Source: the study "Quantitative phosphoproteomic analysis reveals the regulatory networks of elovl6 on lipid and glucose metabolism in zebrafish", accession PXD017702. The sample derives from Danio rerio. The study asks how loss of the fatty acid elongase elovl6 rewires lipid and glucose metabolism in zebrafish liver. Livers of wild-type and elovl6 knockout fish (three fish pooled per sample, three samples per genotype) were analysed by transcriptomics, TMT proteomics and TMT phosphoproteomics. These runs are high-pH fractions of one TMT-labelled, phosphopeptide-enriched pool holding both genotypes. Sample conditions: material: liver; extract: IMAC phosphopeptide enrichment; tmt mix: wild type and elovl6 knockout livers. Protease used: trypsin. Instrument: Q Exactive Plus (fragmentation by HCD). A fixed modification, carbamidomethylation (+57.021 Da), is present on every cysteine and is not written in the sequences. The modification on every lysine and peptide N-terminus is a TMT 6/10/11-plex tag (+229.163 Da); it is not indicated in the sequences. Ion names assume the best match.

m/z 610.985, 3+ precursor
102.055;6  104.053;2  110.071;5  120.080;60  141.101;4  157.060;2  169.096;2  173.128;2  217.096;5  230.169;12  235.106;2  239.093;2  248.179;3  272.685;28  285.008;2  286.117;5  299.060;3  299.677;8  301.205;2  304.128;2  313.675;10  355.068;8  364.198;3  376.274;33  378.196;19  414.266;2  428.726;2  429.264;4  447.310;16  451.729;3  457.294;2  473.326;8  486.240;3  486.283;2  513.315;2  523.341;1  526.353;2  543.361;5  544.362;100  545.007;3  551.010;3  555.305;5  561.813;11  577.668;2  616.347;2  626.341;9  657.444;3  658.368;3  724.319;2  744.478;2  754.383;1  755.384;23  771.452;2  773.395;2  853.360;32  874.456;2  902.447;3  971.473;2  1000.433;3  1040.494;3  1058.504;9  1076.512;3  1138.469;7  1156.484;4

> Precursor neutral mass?
1829.933 Da, calculated as (m/z − 1.00728) × 3.

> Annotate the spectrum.
376.274 y(1), 447.310 y(2), 544.362 y(3), 272.685 y(3)^2+, 657.444 y(4), 744.478 y(5), 301.205 b(1), 429.264 b(2), 486.283 b(3), 724.319 b(5), 853.360 b(6), 1000.433 b(7), 526.353 y(3)-H2O, 555.305 b(4)-H3PO4, 626.341 b(5)-H3PO4, 755.384 b(6)-H3PO4, 902.447 b(7)-H3PO4, 1076.512 b(9)-H3PO4, 1156.484 b(9)-H2O, 141.101 int PA-CO, 169.096 int PA, 217.096 int FS-H2O, 235.106 int FS, 102.055 immonium E, 120.080 immonium F, 230.169 cleaved tag

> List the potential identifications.
AQGS(ph)AEFSSLPAK
Confidence: high